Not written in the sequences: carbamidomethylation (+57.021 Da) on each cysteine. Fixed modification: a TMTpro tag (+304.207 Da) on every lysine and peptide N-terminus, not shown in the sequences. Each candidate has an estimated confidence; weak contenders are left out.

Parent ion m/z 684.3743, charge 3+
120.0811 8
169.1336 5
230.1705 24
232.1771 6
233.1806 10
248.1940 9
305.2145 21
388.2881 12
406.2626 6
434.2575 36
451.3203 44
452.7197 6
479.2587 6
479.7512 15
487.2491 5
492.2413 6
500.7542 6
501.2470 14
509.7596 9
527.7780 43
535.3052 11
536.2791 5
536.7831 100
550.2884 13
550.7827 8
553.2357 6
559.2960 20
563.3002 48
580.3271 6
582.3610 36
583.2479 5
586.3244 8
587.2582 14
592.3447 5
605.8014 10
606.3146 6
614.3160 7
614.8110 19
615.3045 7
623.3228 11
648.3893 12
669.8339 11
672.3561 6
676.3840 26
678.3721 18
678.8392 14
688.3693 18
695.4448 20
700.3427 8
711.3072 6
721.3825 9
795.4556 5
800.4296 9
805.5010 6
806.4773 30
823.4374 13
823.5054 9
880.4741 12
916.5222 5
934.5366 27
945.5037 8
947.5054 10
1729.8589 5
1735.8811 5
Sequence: unassigned

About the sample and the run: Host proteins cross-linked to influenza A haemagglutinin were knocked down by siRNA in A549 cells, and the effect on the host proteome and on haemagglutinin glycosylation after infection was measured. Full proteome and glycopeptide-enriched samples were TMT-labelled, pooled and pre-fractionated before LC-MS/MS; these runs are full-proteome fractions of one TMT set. Protease: trypsin. The spectra were recorded with HCD fragmentation.